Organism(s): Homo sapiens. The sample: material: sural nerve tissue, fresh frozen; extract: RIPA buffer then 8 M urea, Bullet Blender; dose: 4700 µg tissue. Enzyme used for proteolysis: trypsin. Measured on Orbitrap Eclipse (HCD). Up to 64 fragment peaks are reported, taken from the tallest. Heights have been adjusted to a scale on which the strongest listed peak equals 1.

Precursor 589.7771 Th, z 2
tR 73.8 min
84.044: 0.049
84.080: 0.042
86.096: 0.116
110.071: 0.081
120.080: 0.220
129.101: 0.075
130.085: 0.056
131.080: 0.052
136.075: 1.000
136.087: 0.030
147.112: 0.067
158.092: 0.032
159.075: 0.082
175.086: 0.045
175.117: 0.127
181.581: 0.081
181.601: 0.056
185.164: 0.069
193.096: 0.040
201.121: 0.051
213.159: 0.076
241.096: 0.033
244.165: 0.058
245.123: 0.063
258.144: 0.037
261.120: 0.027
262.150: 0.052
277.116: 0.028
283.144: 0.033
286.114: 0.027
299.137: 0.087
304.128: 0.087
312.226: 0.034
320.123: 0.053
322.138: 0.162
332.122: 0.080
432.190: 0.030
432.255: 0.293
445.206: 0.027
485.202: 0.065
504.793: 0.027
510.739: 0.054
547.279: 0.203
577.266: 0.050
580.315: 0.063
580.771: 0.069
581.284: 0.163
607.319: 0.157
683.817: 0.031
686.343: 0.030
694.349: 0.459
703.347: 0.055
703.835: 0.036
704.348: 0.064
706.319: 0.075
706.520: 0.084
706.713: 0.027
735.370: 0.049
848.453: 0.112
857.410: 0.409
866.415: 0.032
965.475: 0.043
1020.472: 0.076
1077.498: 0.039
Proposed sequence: TGYYFDGISR, firm, 99%
Theoretical neutral mass: 1177.5404 Da; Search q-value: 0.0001; Protein match: Fibulin-1 (FBLN1, P23142); Observed mass: 1177.540 Da; Stretches of unproven order: G7-I8
Annotation:
84.044: 0.049 ?
84.080: 0.042 ?
86.096: 0.116 imm(L/I)
110.071: 0.081 ?
120.080: 0.220 imm(F)
129.101: 0.075 ?
130.085: 0.056 ?
131.080: 0.052 a2
136.075: 1.000 imm(Y)
136.087: 0.030 ?
147.112: 0.067 ?
158.092: 0.032 y1-NH3
159.075: 0.082 b2
175.086: 0.045 ?
175.117: 0.127 y1
181.581: 0.081 ?
181.601: 0.056 ?
185.164: 0.069 ?
193.096: 0.040 ?
201.121: 0.051 IS internal
213.159: 0.076 ?
241.096: 0.033 ?
244.165: 0.058 ?
245.123: 0.063 y2-NH3
258.144: 0.037 GIS internal
261.120: 0.027 ?
262.150: 0.052 y2
277.116: 0.028 ?
283.144: 0.033 ?
286.114: 0.027 ?
299.137: 0.087 ?
304.128: 0.087 b3-H2O
312.226: 0.034 ?
320.123: 0.053 FDG internal
322.138: 0.162 b3
332.122: 0.080 ?
432.190: 0.030 ?
432.255: 0.293 y4
445.206: 0.027 ?
485.202: 0.065 b4
504.793: 0.027 ?
510.739: 0.054 y8++
547.279: 0.203 y5
577.266: 0.050 ?
580.315: 0.063 ?
580.771: 0.069 precursor-H2O++
581.284: 0.163 ?
607.319: 0.157 ?
683.817: 0.031 ?
686.343: 0.030 ?
694.349: 0.459 y6
703.347: 0.055 ?
703.835: 0.036 ?
704.348: 0.064 ?
706.319: 0.075 ?
706.520: 0.084 ?
706.713: 0.027 ?
735.370: 0.049 ?
848.453: 0.112 ?
857.410: 0.409 y7
866.415: 0.032 ?
965.475: 0.043 ?
1020.472: 0.076 y8
1077.498: 0.039 y9